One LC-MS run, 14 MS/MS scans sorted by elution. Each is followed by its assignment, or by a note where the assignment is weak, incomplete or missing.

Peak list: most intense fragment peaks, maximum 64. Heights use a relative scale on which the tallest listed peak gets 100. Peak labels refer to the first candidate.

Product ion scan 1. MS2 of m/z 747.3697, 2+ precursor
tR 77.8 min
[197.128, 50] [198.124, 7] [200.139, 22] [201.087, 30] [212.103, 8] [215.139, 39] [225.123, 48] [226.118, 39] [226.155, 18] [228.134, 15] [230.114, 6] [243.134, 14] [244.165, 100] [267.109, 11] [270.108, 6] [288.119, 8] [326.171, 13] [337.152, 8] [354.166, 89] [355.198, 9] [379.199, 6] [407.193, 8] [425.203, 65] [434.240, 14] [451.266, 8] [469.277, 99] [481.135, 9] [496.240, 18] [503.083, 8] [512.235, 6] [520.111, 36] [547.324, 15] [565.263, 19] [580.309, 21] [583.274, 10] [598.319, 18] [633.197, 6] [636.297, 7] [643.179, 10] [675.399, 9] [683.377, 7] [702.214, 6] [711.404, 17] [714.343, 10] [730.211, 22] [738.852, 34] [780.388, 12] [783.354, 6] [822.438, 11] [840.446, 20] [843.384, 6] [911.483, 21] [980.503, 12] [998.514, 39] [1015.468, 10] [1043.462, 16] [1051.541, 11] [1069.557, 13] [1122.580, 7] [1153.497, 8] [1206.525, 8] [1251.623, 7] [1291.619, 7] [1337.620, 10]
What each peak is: 451.266 y3 | 580.309 y4 | 780.388 y6 | 1153.497 y9 | 1337.620 y11 | 714.343 b6 | 843.384 b7 | 1043.462 b9 | 1206.525 b10 | 434.240 y3-NH3 | 1015.468 a9 | 738.852 precursor-NH3²⁺
Top hit: RAIEEDEAEYLR
Certainty: probable, 90%
Competing matches: none
Modified residues: none
Theoretical neutral mass: 1492.7158 Da
Species: Chlorobaculum tepidum

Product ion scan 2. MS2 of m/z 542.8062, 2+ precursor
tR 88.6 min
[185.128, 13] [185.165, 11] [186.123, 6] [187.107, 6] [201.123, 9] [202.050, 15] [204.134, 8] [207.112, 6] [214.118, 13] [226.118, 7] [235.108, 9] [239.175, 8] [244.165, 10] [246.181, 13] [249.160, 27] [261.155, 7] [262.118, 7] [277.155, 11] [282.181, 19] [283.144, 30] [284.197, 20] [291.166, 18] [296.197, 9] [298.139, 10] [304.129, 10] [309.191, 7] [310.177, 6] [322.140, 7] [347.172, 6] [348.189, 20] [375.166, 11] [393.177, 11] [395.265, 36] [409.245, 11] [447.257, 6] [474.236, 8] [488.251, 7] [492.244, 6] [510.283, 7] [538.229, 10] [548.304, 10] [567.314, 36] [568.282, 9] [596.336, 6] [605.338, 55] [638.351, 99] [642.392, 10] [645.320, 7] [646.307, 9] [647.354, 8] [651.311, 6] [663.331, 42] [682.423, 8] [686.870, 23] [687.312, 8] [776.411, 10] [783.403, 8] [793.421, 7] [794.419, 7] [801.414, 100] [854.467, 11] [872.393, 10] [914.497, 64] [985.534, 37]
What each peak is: 246.181 y2 | 409.245 y3 | 567.314 y5 | 638.351 y6 | 801.414 y7 | 914.497 y8 | 985.534 y9 | 284.197 b3 | 447.257 b4 | 783.403 y7-H2O | 304.129 int GTY-H2O | 322.140 int GTY | 348.189 int ALY | 393.177 int YAGT
Top hit: VALYAGTYVK
Certainty: secure, 99%
Competing matches: none
Modified residues: none
Theoretical neutral mass: 1083.5964 Da
Species: Chlorobaculum tepidum

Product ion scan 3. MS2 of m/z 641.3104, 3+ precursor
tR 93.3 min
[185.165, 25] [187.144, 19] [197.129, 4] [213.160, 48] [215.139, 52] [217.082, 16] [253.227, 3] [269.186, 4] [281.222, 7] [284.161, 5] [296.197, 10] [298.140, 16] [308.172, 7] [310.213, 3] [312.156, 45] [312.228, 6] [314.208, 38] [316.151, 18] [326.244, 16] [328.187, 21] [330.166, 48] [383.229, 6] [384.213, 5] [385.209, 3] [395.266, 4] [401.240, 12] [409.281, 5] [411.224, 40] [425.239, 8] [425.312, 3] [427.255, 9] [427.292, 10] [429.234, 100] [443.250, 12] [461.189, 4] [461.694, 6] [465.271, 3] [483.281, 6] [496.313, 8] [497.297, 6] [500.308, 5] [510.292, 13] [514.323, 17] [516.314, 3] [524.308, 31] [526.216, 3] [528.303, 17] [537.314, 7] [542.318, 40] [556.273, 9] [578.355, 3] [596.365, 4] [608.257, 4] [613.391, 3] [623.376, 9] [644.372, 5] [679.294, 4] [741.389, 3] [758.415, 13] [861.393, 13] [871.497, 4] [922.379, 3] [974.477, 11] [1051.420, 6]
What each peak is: 516.314 y4 | 644.372 y5 | 758.415 y6 | 871.497 y7 | 461.189 b4 | 608.257 b5 | 679.294 b6 | 922.379 b8 | 461.694 b8²⁺ | 1051.420 b9 | 526.216 b9²⁺ | 741.389 y6-NH3
Top hit: DAHHFAQDEINQEIVR
Certainty: probable, 90%
Competing matches: none
Modified residues: none
Theoretical neutral mass: 1920.9078 Da
Species: Chlorobaculum tepidum

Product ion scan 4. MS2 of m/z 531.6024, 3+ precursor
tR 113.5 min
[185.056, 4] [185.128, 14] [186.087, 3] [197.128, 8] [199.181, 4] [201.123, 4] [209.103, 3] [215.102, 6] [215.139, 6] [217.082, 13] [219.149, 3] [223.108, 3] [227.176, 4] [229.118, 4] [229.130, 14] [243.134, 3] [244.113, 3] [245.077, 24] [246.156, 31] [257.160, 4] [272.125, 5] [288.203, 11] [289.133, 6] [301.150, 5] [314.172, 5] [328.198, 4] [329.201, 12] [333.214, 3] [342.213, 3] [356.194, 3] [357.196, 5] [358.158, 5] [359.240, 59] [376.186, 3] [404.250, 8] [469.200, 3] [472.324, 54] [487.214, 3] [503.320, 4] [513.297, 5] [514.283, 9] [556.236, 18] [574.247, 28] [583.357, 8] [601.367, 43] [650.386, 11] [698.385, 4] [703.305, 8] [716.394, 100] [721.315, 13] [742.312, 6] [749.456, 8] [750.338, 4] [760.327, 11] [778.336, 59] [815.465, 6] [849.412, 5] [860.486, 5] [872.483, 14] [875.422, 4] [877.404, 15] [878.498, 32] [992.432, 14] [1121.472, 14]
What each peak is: 246.156 y2 | 359.240 y3 | 472.324 y4 | 601.367 y5 | 716.394 y6 | 815.465 y7 | 872.483 y8 | 301.150 b3 | 487.214 b5 | 244.113 b5²⁺ | 574.247 b6 | 721.315 b7 | 778.336 b8 | 877.404 b9 | 992.432 b10 | 1121.472 b11 | 229.130 y2-NH3 | 342.213 y3-NH3 | 583.357 y5-H2O | 698.385 y6-H2O | 469.200 b5-H2O | 556.236 b6-H2O | 703.305 b7-H2O | 760.327 b8-H2O | 750.338 a8 | 849.412 a9 | 199.181 int LI-CO | 215.102 int VD | 215.139 int EL-CO | 217.082 int DE-CO | 227.176 int LI | 243.134 int EL | 245.077 int DE | 272.125 int GVD | 358.158 int DEL
Top hit: KGDEGSFGVDELIAR
Certainty: secure, 99%
Competing matches: none
Modified residues: none
Theoretical neutral mass: 1591.7842 Da
Species: Chlorobaculum tepidum
Apparently also in the isolation window: AIEVFVASVK/2 at m/z 531.81, with 185.128 b2 | 314.172 b3 | 333.214 y3 | 404.250 y4 | 503.320 y5 | 650.386 y6 | 749.456 y7 | 878.498 y8

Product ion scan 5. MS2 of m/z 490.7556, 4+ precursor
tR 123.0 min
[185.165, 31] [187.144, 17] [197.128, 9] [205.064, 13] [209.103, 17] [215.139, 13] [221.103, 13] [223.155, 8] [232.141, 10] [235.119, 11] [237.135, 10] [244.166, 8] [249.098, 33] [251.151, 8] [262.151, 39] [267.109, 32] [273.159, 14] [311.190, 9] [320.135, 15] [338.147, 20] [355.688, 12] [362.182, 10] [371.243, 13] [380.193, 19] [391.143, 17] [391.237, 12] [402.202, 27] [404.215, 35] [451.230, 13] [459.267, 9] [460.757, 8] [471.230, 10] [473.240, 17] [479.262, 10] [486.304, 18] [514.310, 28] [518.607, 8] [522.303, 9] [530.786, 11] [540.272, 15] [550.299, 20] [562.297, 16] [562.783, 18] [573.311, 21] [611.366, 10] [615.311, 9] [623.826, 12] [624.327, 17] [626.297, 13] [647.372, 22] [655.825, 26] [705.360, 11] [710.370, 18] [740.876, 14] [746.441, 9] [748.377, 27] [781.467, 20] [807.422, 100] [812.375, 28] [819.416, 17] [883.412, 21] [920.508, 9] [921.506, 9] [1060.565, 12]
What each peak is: 232.141 y2 | 459.267 y4 | 573.311 y5 | 710.370 y6 | 355.688 y6²⁺ | 807.422 y7 | 404.215 y7²⁺ | 920.508 y8 | 460.757 y8²⁺ | 562.783 y10²⁺ | 655.825 y11²⁺ | 705.360 y12²⁺ | 740.876 y13²⁺ | 479.262 b4 | 550.299 b5 | 1060.565 y10-CH4SO | 530.786 y10-CH4SO²⁺ | 623.826 y11-CH4SO²⁺ | 185.165 a2 | 522.303 a5 | 320.135 int EHA-H2O | 338.147 int EHA | 362.182 int IEH-H2O | 380.193 int IEH | 391.143 int WGM(+15.99) | 451.230 int IEHA | 624.327 y11-CH4SO²⁺+i | 921.506 y8+i
Top hit: VIEHAVWGM(+15.99)LPHNNLGR picked at isotope +1
Certainty: probable, 90%
Competing matches: none
Modified residues: oxidation on M9
Theoretical neutral mass: 1957.9945 Da

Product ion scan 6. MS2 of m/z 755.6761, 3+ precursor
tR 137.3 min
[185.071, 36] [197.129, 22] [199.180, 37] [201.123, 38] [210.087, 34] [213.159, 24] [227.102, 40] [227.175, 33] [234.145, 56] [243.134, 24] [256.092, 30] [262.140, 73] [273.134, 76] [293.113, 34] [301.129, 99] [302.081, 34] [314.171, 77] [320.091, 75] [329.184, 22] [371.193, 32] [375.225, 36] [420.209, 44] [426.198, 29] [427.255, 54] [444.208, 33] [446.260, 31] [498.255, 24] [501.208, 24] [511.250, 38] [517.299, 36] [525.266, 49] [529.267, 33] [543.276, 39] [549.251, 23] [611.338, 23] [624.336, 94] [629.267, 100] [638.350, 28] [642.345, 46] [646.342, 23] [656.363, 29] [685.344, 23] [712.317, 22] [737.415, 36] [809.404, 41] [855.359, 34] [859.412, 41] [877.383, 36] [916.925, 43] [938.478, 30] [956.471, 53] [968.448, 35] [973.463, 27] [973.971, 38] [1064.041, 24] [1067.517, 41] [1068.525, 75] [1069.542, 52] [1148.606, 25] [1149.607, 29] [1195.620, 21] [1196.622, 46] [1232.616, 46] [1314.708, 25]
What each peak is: 262.140 y2 | 375.225 y3 | 446.260 y4 | 517.299 y5 | 646.342 y6 | 809.404 y7 | 956.471 y8 | 1069.542 y9 | 1232.616 y10 | 685.344 y11²⁺ | 859.412 y14²⁺ | 916.925 y15²⁺ | 973.463 y16²⁺ | 320.091 b3 | 256.092 b3-CH4SO | 302.081 b3-H2O | 371.193 int AALD | 973.971 y16²⁺+i
Top hit: DGM(+15.99)IDGQYHYLFYEAALDK
Certainty: secure, 99%
Competing matches: none
Modified residues: oxidation on M3
Theoretical neutral mass: 2264.0096 Da
Species: Chlorobaculum tepidum
Apparently also in the isolation window: HYEAQPELVKEILYEGESK/3 at m/z 754.72, with 234.145 y2 | 301.129 b2 | 420.209 y4 | 501.208 b4 | 549.251 y5 | 629.267 b5 | 712.317 y6 | 855.359 b7 | 938.478 y8 | 968.448 b8 | 1067.517 b9 | 1195.620 y10

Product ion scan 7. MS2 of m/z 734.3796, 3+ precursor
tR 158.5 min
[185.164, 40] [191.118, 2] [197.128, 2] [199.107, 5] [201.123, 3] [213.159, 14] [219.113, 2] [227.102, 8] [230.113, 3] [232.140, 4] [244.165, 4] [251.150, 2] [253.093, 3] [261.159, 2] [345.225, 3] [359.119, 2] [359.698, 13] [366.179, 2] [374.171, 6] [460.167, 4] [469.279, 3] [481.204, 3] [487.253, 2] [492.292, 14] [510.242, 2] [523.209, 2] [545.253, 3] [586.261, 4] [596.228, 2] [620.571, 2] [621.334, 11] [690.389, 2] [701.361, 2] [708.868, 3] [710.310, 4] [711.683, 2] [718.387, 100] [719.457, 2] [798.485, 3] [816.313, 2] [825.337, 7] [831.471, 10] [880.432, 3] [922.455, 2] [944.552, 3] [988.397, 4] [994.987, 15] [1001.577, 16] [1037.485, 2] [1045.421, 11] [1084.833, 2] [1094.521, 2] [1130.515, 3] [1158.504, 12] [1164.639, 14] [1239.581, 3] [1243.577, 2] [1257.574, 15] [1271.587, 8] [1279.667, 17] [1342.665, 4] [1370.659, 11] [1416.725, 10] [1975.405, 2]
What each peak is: 232.140 y2 | 345.225 y3 | 492.292 y4 | 621.334 y5 | 718.387 y6 | 359.698 y6²⁺ | 831.471 y7 | 944.552 y8 | 1001.577 y9 | 1164.639 y10 | 1279.667 y11 | 1416.725 y12 | 708.868 y12²⁺ | 880.432 y15²⁺ | 994.987 y17²⁺ | 213.159 b2 | 922.455 b8 | 1037.485 b9 | 1257.574 b11 | 1370.659 b12 | 701.361 y6-NH3 | 510.242 b9-H2O²⁺ | 185.164 a2 | 1342.665 a12 | 199.107 int PE-CO | 201.123 int VT | 227.102 int PE | 230.113 int TQ | 251.150 int LH | 253.093 int HD | 261.159 int FI | 359.119 int QDD | 366.179 int DLH | 374.171 int PEF | 460.167 int TQDD | 481.204 int DDLH | 487.253 int IPEF
Top hit: LVTQDDLHDYGLIPEFIGR
Certainty: secure, 99%
Competing matches: none
Modified residues: none
Theoretical neutral mass: 2200.1164 Da
Species: Chlorobaculum tepidum

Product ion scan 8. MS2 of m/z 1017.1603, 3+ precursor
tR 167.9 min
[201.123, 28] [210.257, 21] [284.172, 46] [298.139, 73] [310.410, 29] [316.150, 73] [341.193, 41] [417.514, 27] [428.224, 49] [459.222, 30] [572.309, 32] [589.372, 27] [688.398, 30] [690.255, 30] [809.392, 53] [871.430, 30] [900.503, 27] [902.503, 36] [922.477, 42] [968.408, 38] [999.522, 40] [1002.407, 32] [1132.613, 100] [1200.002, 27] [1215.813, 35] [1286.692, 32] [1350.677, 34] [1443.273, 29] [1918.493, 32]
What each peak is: 284.172 y2 | 809.392 y7 | 922.477 y8 | 1132.613 y10 | 1350.677 y12 | 316.150 b3 | 1286.692 y12-CH4SO | 298.139 b3-H2O
Top hit: VDTVYEQM(+15.99)VFAEATVAM(+15.99)PLIAGYAYHK
Certainty: uncertain, 60%
Competing matches: none

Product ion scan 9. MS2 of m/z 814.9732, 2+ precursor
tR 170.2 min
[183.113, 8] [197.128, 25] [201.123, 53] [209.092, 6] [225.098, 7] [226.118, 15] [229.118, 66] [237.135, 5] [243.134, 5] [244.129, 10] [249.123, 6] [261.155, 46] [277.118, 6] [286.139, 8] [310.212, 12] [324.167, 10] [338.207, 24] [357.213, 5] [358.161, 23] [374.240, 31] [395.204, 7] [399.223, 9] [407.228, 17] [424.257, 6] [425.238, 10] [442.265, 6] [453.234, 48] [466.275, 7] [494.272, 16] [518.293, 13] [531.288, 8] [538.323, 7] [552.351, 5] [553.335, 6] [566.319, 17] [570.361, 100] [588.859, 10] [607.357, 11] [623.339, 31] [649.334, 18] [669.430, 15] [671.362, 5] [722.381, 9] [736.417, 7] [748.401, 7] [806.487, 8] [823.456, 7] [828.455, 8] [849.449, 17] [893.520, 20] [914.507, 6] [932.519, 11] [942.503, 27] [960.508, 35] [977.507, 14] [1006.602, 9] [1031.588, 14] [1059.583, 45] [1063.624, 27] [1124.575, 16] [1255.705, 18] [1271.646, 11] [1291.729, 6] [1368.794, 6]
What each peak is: 261.155 y2 | 374.240 y3 | 570.361 y5 | 669.430 y6 | 806.487 y7 | 893.520 y8 | 1006.602 y9 | 1063.624 y10 | 588.859 y11²⁺ | 1291.729 y12 | 338.207 b3 | 453.234 b4 | 566.319 b5 | 623.339 b6 | 736.417 b7 | 823.456 b8 | 960.508 b9 | 1059.583 b10 | 1255.705 b12 | 1368.794 b13 | 244.129 y2-NH3 | 357.213 y3-NH3 | 553.335 y5-NH3 | 942.503 b9-H2O | 197.128 a2 | 310.212 a3 | 425.238 a4 | 538.323 a5 | 932.519 a9 | 1031.588 a10 | 183.113 int LS-H2O | 201.123 int LS | 225.098 int SH | 237.135 int HV | 286.139 int DLG | 324.167 int SHV | 395.204 int GLSH | 399.223 int LDLG | 424.257 int PVLN
Top hit: (-17.03)-QILDLGLSHVPVLNK
Certainty: secure, 99%
Competing matches: none
Modified residues: cyclisation to pyroglutamate on the N-terminus
Theoretical neutral mass: 1627.9297 Da
Species: Chlorobaculum tepidum
Apparently also in the isolation window: DLEFFQTVMSNGLK/2 at m/z 814.90, with 229.118 b2 | 358.161 b3 | 518.293 y5 | 649.334 y6 | 748.401 y7 | 849.449 y8 | 977.507 y9 | 1124.575 y10 | 1271.646 y11

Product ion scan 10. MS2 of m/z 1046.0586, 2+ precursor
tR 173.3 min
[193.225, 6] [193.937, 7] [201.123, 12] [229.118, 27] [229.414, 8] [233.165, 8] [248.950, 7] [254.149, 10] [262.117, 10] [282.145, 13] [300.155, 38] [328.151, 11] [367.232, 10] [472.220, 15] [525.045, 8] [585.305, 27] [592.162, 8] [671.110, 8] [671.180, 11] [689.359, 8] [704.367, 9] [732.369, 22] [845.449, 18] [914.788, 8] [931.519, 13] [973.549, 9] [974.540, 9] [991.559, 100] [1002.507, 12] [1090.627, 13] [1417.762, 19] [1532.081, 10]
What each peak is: 991.559 y8 | 1090.627 y9 | 1417.762 y12 | 229.118 b2 | 300.155 b3 | 974.540 y8-NH3 | 282.145 b3-H2O | 201.123 a2 | 262.117 int FN | 328.151 int PTE | 472.220 int PPNY | 585.305 int PPNYL | 732.369 int PPNYLF
Top hit: EVAIFNPTEVPPNYLFLK
Certainty: probable, 90%
Competing matches: none
Modified residues: none
Theoretical neutral mass: 2090.1088 Da
Species: Chlorobaculum tepidum

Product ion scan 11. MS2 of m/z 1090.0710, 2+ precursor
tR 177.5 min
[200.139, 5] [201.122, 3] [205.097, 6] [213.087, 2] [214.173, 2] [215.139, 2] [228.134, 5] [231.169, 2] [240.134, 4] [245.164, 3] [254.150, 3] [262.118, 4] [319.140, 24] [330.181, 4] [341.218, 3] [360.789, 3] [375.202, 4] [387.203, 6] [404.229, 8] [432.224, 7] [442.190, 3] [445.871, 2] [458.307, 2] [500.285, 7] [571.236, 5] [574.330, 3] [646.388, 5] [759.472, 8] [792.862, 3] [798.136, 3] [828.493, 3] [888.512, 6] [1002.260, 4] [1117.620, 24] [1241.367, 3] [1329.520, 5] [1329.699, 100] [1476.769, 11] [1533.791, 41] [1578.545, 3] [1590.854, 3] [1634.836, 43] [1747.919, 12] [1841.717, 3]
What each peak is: 458.307 y4 | 646.388 y6 | 759.472 y7 | 888.512 y8 | 1117.620 y10 | 1329.699 y12 | 1476.769 y13 | 1533.791 y14 | 1634.836 y15 | 1747.919 y16 | 205.097 b2 | 319.140 b3 | 432.224 b4 | 404.229 a4 | 200.139 int NL-CO | 201.122 int IS | 213.087 int PD | 215.139 int LT | 228.134 int NL | 262.118 int FN | 341.218 int NLL | 375.202 int FNL | 442.190 int PDTQ | 571.236 int PDTQE
Top hit: GFNLLTGFPDTQEISTAVLR
Certainty: secure, 99%
Competing matches: none
Modified residues: none
Theoretical neutral mass: 2178.1321 Da
Species: Chlorobaculum tepidum

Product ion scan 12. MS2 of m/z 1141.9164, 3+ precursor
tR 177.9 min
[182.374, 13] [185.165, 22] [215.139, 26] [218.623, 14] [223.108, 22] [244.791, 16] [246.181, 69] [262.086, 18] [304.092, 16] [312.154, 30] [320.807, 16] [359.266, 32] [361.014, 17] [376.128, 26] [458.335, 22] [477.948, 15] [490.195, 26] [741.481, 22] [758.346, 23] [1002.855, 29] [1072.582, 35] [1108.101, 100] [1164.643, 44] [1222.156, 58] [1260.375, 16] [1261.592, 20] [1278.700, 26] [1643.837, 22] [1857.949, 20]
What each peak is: 246.181 y2 | 359.266 y3 | 458.335 y4 | 741.481 y7 | 1072.582 y20²⁺ | 1108.101 y21²⁺ | 1164.643 y22²⁺ | 1222.156 y23²⁺ | 1278.700 y24²⁺ | 312.154 b3-H2O | 215.139 a2 | 262.086 int NM(+15.99) | 376.128 int NNM(+15.99) | 490.195 int NM(+15.99)LD
Top hit: ELSYNNM(+15.99)LDIAAATGIIEEFRGEEPSVVIVK
Certainty: probable, 90%
Competing matches: none
Modified residues: oxidation on M7
Theoretical neutral mass: 3422.7279 Da
Species: Chlorobaculum tepidum

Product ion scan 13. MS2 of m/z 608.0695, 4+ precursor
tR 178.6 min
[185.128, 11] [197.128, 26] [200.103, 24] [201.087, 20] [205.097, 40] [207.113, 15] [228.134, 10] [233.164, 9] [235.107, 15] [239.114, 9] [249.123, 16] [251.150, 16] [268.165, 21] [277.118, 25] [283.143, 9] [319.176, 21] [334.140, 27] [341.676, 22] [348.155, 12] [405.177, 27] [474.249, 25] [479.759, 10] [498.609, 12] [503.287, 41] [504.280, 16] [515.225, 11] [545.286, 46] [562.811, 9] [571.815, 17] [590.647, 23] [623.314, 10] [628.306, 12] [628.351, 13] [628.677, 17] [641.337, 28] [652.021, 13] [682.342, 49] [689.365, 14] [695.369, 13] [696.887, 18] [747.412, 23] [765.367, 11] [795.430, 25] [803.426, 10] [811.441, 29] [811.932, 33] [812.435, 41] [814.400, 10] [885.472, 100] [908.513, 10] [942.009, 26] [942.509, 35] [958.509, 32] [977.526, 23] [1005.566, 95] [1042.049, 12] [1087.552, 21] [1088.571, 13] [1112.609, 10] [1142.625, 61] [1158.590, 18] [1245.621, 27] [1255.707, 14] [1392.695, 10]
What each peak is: 474.249 y4 | 545.286 y5 | 682.342 y6 | 341.676 y6²⁺ | 795.430 y7 | 908.513 y8 | 1005.566 y9 | 503.287 y9²⁺ | 1142.625 y10 | 571.815 y10²⁺ | 1255.707 y11 | 696.887 y12²⁺ | 747.412 y13²⁺ | 498.609 y13³⁺ | 811.932 y14²⁺ | 885.472 y15²⁺ | 590.647 y15³⁺ | 942.009 y16²⁺ | 977.526 y17²⁺ | 652.021 y17³⁺ | 1042.049 y18²⁺ | 200.103 b3 | 803.426 y14-NH3²⁺ | 185.128 int AL | 201.087 int EA | 205.097 int GF | 239.114 int TH | 249.123 int FE-CO | 251.150 int HI | 277.118 int FE | 334.140 int GFE | 348.155 int FEA | 405.177 int AGFE | 515.225 int FETH | 812.435 y14²⁺+i | 942.509 y16²⁺+i
Top hit: AAGFEALFETHIHPLLHAMAPR
Certainty: secure, 99%
Competing matches: none
Modified residues: none
Theoretical neutral mass: 2428.2474 Da
Species: Chlorobaculum tepidum

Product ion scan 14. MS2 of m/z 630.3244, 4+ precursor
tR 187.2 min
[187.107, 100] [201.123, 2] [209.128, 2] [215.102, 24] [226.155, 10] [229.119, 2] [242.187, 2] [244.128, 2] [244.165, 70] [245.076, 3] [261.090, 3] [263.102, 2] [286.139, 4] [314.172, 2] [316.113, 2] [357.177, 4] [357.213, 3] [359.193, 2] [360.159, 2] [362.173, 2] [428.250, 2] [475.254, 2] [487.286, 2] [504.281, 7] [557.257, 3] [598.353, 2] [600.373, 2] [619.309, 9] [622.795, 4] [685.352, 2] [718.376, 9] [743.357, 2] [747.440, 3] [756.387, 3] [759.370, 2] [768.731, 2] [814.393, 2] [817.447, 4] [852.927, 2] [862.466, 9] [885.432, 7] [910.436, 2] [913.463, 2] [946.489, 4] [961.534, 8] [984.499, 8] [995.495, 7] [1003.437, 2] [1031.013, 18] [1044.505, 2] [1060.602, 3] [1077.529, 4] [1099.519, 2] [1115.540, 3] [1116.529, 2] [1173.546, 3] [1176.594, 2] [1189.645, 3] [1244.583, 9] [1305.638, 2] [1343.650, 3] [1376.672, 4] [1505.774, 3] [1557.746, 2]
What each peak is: 244.165 y2 | 359.193 y3 | 487.286 y4 | 600.373 y5 | 747.440 y6 | 862.466 y7 | 961.534 y8 | 1060.602 y9 | 1189.645 y10 | 768.731 y21³⁺ | 215.102 b2 | 286.139 b3 | 1099.519 b11 | 1557.746 b15 | 226.155 y2-H2O | 187.107 a2 | 201.123 int LD-CO | 229.119 int LD | 242.187 int LK | 244.128 int KD | 245.076 int DE | 261.090 int ME | 263.102 int DF | 314.172 int VVD | 316.113 int DEA | 357.177 int AGLD | 357.213 int LKD | 360.159 int EVM | 362.173 int VDF | 428.250 int KAEV | 475.254 int VDFL | 504.281 int DFLK
Top hit: DVAGLDEAKAEVMEVVDFLKDPK
Certainty: secure, 99%
Competing matches: none
Modified residues: none
Theoretical neutral mass: 2517.2673 Da
Species: Chlorobaculum tepidum

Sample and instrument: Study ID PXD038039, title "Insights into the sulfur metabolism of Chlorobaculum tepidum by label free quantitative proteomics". Organism: Chlorobaculum tepidum TLS. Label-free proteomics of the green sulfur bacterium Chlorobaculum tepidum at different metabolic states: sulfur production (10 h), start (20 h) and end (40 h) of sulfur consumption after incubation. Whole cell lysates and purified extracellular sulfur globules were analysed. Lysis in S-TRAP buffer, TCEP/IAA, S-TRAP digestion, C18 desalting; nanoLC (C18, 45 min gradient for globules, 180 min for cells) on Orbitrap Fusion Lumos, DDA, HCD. Recorded for this sample: material: whole cell lysate; time: 20 hours post incubation. Digestion protease: trypsin. Fragmentation technique: HCD.